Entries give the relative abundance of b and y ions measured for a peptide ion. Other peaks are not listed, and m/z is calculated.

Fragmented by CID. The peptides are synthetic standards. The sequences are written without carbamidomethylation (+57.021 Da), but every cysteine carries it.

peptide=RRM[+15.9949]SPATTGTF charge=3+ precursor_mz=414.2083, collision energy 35
157.108 1 b2++
166.086 5 y1
230.626 1 b3++
267.134 1 y2
274.142 1 b4++
313.210 1 b2
322.668 1 b5++
324.155 1 y3
358.187 1 b6++
408.711 100 b7++
425.203 1 y4
459.235 2 b8++
460.245 1 b3
487.745 5 b9++
526.251 1 y5
538.269 60 b10++
547.277 1 b4
644.330 1 b5
694.341 1 y7
781.373 1 y8

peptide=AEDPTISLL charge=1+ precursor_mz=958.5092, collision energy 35
316.114 1 b3
332.218 1 y3
413.167 1 b4
445.302 3 y4
514.214 3 b5
546.350 1 y5
627.298 78 b6
643.403 24 y6
714.330 38 b7
758.429 12 y7
827.415 100 b8
887.472 1 y8

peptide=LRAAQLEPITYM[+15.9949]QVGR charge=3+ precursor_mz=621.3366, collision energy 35
175.119 1 y1
230.137 1 y4++
232.140 6 y2
270.192 1 b2
303.655 1 y5++
327.208 1 b6++
331.209 3 y3
341.230 1 b3
385.187 4 y6++
391.730 13 b7++
412.267 1 b4
435.711 13 y7++
440.256 6 b8++
459.267 5 y4
496.798 11 b9++
540.779 100 y9++
547.322 19 b10++
605.300 4 y10++
606.303 10 y5
628.854 1 b11++
653.409 5 b6
702.371 9 b12++
761.390 1 y13++
766.401 8 b13++
769.366 14 y6
782.452 52 b7
815.935 35 b14++
844.445 8 b15++
870.414 16 y7
983.498 1 y8
992.589 8 b9
1080.551 15 y9
1093.636 2 b10
1209.593 1 y10
1256.700 1 b11
1403.735 1 b12

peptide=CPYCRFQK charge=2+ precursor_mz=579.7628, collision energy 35
258.091 21 b2
275.171 5 y2
369.689 2 y5++
421.154 45 b3
422.240 26 y3
442.681 14 b6++
451.221 81 y6++
499.747 81 y7++
506.710 100 b7++
737.286 19 b5
738.372 60 y5
884.354 38 b6
901.435 48 y6
998.488 10 y7
1012.413 46 b7

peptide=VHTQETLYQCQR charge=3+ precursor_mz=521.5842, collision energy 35
175.119 4 y1
232.108 4 y3++
233.624 1 b4++
237.135 2 b2
296.137 14 y4++
298.145 1 b5++
303.178 11 y2
338.182 1 b3
348.669 13 b6++
377.669 97 y5++
405.211 60 b7++
434.211 15 y6++
463.208 63 y3
466.241 3 b4
484.735 5 y7++
486.743 96 b8++
549.256 1 y8++
550.772 47 b9++
591.267 100 y4
595.283 8 b5
613.285 1 y9++
630.788 19 b10++
663.809 2 y10++
694.817 24 b11++
696.331 29 b6
732.338 1 y11++
754.330 100 y5
809.415 75 b7
867.414 7 y6
968.462 1 y7
972.479 9 b8
1097.504 1 y8
1100.537 3 b9
1225.563 1 y9
1260.568 1 b10

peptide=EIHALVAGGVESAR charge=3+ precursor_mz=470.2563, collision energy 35
167.098 1 y3++
175.119 3 y1
226.119 1 b4++
231.619 2 y4++
243.134 1 b2
246.156 5 y2
281.153 8 y5++
309.664 11 y6++
332.195 3 b6++
333.188 22 y3
338.175 20 y7++
367.713 9 b7++
373.693 17 y8++
380.193 1 b3
396.224 10 b8++
423.227 3 y9++
424.735 21 b9++
451.230 50 b4
462.231 100 y4
474.269 1 b10++
515.288 1 y11++
538.790 20 b11++
561.299 8 y5
564.314 2 b5
582.306 8 b12++
617.825 2 b13++
618.321 10 y6
663.382 10 b6
675.342 10 y7
734.420 13 b7
746.379 2 y8
791.441 7 b8
845.448 1 y9
848.462 25 b9
947.531 2 b10

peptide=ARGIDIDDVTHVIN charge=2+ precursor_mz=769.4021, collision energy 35
228.146 1 b2
285.167 1 b3
345.213 1 y3
399.211 1 y7++
482.272 3 y4
513.267 7 y9++
513.278 7 b5
528.770 1 b10++
583.320 12 y5
597.299 48 b11++
626.362 3 b6
646.833 100 b12++
655.833 1 y12++
682.388 5 y6
703.375 43 b13++
733.884 2 y13++
741.389 12 b7
797.415 2 y7
856.416 8 b8
912.442 1 y8
955.484 7 b9
1025.526 3 y9
1056.532 8 b10
1140.553 1 y10
1193.591 2 b11
1292.659 2 b12
1310.659 1 y12

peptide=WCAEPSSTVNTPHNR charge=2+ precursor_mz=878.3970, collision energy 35
289.162 2 y2
347.117 11 b2
418.154 8 b3
419.220 1 y7++
426.221 2 y3
513.260 2 y9++
523.274 33 y4
547.197 14 b4
605.302 6 y11++
624.321 11 y5
644.250 3 b5
669.823 2 y12++
705.342 6 y13++
731.282 3 b6
734.320 1 b13++
738.364 16 y6
785.357 7 y14++
818.314 6 b7
837.433 6 y7
919.361 2 b8
938.480 8 y8
1018.430 6 b9
1025.512 4 y9
1112.544 3 y10
1132.473 3 b10
1209.597 100 y11
1233.521 10 b11
1330.573 1 b12
1338.640 9 y12
1409.677 17 y13
1467.632 1 b13
1581.675 2 b14